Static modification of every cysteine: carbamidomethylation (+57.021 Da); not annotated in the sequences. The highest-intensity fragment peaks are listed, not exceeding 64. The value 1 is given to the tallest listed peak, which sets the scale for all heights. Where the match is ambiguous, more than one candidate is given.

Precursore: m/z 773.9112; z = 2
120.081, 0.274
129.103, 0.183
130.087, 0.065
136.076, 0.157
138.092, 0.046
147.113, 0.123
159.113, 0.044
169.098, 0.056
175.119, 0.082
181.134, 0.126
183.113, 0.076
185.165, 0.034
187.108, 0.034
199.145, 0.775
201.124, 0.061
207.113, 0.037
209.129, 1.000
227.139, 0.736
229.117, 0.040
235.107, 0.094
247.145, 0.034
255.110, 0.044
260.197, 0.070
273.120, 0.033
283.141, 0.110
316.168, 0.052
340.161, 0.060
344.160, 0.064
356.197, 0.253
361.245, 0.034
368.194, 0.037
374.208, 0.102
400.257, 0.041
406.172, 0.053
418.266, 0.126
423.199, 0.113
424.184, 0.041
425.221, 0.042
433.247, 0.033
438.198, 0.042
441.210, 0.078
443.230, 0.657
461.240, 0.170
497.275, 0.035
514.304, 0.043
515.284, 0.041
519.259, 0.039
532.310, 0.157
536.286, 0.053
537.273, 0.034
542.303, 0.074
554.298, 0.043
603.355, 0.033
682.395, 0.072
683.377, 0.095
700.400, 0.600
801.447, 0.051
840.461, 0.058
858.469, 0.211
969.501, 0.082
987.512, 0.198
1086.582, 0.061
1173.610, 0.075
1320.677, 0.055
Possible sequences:
1. [Delta:H(2)C(2)]-VTFSVEGTPANGTLK 0.90
Mods: an acetaldehyde adduct on the N-terminus
Calculated monoisotopic mass: 1545.8039 Da
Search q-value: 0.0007
From protein: Surface antigen, putative (TDE_2735, Q73J41)
Stretches of unproven order: V1-T2, P9-A10
What each peak is:
| m/z | ion |
|---|---|
| 120.081 | imm F |
| 129.103 | y1-H2O |
| 130.087 | y1-NH3 |
| 147.113 | y1 |
| 159.113 | int SV-CO |
| 169.098 | int PA |
| 187.108 | int SV |
| 199.145 | a2 |
| 201.124 | int VE-CO |
| 207.113 | int FS-CO |
| 209.129 | b2-H2O |
| 227.139 | b2 |
| 229.117 | int VE |
| 235.107 | int FS |
| 255.110 | int NGT-H2O |
| 260.197 | y2 |
| 273.120 | int NGT |
| 283.141 | int PAN |
| 340.161 | int PANG |
| 356.197 | b3-H2O |
| 361.245 | y3 |
| 374.208 | b3 |
| 400.257 | y4-H2O |
| 418.266 | y4 |
| 433.247 | a4 |
| 441.210 | int PANGT |
| 443.230 | b4-H2O |
| 461.240 | b4 |
| 514.304 | y5-H2O |
| 515.284 | y5-NH3 |
| 532.310 | y5 |
| 542.303 | b5-H2O |
| 554.298 | int PANGTL |
| 682.395 | y7-H2O |
| 683.377 | y7-NH3 |
| 700.400 | y7 |
| 801.447 | y8 |
| 840.461 | y9-H2O |
| 858.469 | y9 |
| 969.501 | y10-H2O |
| 987.512 | y10 |
| 1086.582 | y11 |
| 1173.610 | y12 |
| 1320.677 | y13 |

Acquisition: Sample origin: Treponema denticola ATCC 35405. The sample: strain: ATCC 35405. The proteins underwent trypsin digestion. Measured on Q Exactive (HCD).